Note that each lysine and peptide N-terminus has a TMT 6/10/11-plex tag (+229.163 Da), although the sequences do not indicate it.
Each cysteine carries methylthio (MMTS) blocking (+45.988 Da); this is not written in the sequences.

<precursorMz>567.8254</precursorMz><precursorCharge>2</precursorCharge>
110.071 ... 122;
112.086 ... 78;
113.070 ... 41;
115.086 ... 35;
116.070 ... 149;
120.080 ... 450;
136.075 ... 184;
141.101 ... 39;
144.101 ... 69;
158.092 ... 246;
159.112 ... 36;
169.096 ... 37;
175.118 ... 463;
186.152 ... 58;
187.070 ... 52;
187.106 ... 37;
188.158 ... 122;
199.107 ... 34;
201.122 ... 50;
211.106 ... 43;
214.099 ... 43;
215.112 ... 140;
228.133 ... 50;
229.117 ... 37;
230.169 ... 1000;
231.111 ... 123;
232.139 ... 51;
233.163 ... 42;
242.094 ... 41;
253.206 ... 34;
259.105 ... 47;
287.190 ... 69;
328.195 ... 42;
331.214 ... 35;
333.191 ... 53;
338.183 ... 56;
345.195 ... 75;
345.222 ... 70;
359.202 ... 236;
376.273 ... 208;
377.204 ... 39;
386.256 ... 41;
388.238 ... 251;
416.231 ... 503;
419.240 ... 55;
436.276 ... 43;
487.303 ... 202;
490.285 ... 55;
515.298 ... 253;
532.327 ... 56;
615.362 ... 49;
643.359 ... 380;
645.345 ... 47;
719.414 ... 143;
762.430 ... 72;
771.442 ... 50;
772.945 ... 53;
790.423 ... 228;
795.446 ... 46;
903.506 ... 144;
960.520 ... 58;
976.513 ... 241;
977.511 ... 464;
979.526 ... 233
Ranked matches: {"GEVQFLGR": 0.99}
Modified residues: only the fixed ones
Molecular formula: C48[13C]4H84N13[15N]O14
Theoretical neutral mass: 1133.6396 Da
Mass error: -3.0 ppm
Share of listed intensity explained: 60%
Observed mass: 1133.636 Da
Residues whose order the peaks leave open: none
Matched peaks: 112.086 Imm-R-NH3, 120.080 Imm-F, 158.092 y1-NH3, 175.118 y1, 201.122 int EV-CO, 211.106 int EV-H2O, 215.112 y2-NH3, 228.133 int VQ, 229.117 int EV, 230.169 tag ion, 232.139 y2, 287.190 b1, 328.195 y3-NH3, 345.222 y3, 388.238 a2, 416.231 b2, 487.303 a3, 515.298 b3, 615.362 a4, 643.359 b4, 719.414 y6, 762.430 a5, 790.423 b5, 903.506 b6, 960.520 b7

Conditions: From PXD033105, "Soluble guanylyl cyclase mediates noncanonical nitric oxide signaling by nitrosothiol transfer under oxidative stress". Species in the dataset: Mus musculus and Rattus norvegicus. Digestion protease: trypsin. Data were collected on Q Exactive HF.